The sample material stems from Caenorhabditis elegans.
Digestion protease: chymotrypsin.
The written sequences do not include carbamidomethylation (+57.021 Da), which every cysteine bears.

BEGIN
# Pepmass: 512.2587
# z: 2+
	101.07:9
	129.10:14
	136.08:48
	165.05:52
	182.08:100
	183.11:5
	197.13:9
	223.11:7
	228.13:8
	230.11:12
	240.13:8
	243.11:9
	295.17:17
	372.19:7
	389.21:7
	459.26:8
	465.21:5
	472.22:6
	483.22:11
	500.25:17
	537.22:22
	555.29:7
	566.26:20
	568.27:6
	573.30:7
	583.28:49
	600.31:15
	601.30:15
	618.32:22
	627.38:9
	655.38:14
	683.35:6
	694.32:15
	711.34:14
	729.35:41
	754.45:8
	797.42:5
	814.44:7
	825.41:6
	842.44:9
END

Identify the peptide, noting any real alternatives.
KENQTQIY (almost certain, 99%)

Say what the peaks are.
y1 at 182.08, b5-H2O at 583.28, imm. Y at 136.08, b6 at 729.35, b4 at 500.25, y2 at 295.17, b5 at 601.30, b6-H2O at 711.34, QT internal at 230.11, b4-NH3 at 483.22, NQ internal at 243.11, b7 at 842.44, imm. Q at 101.07, b2-H2O at 240.13, a7 at 814.44, b3 at 372.19, a5 at 573.30, NQTQ internal at 472.22, b7-NH3 at 825.41